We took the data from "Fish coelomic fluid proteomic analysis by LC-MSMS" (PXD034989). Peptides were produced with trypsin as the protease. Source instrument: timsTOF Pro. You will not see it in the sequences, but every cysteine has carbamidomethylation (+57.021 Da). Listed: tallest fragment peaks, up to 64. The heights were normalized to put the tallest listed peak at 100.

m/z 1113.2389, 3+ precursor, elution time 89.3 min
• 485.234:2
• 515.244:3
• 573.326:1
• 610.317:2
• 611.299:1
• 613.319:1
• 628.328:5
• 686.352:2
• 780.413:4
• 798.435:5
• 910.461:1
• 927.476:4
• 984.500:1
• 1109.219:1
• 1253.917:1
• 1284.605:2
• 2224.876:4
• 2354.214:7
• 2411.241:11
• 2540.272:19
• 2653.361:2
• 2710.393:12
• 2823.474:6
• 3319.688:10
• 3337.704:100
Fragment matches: 515.244 (b5) | 573.326 (y5) | 610.317 (b6-18) | 611.299 (b6-17) | 628.328 (b6) | 780.413 (b8-18) | 798.435 (b8) | 910.461 (b9-17) | 927.476 (b9) | 984.500 (b10) | 2354.214 (y21) | 2411.241 (y22) | 2540.272 (y23) | 2653.361 (y24) | 2710.393 (y25) | 2823.474 (y26) | 3337.704 (p)
Candidates:
  SLNAELGIEGPVNAAFVCADHHIVHIIQGQK (about even, 60%)